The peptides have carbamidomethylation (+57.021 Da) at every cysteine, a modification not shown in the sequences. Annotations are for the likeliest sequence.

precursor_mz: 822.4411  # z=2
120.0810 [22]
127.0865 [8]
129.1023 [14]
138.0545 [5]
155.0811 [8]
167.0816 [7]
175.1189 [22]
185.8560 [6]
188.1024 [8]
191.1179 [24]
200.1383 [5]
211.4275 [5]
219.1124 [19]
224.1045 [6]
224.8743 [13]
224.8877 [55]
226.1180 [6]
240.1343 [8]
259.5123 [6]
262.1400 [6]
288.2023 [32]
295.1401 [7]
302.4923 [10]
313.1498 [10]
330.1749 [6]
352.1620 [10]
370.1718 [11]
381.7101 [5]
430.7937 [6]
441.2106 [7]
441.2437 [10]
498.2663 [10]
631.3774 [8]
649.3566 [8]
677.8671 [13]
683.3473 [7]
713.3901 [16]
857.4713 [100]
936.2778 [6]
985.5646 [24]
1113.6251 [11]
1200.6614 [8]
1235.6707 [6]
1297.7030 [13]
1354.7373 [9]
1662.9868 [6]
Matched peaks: 175.1189 (y1); 288.2023 (y2); 631.3774 (y5); 857.4713 (y7); 985.5646 (y8); 1113.6251 (y9); 1200.6614 (y10); 1297.7030 (y11); 649.3566 (y11 2+); 1354.7373 (y12); 677.8671 (y12 2+); 713.3901 (y13 2+); 219.1124 (b2); 191.1179 (a2); 127.0865 (int(GP-CO)); 155.0811 (int(GP)); 226.1180 (int(AGP)); 295.1401 (int(PSQ-H2O)); 313.1498 (int(PSQ)); 370.1718 (int(GPSQ)); 441.2437 (int(PSQK)); 120.0810 (imm. F)
Call: AFAGPSQKPETIELR [99%]
PTMs: none; Monoisotopic mass: 1642.8679 Da; Matched intensity: 64%; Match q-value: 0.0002; Protein match: Thrombospondin-4 (THBS4, P35443); Position in protein: 159-173; Species: Homo sapiens; Neutral mass: 1642.868 Da; Order taken from the database: A1-F2, P9-E10, T11-E13

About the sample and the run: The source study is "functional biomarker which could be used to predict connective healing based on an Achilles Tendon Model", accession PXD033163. Taxonomy: Homo sapiens. Conditions of this sample: material: Achilles tendon biopsy; clinical group: acute Achilles tendon rupture; method: C18 nanoLC, Q Exactive HF, data-dependent HCD. For digestion, trypsin was used. Fragmentation technique: HCD.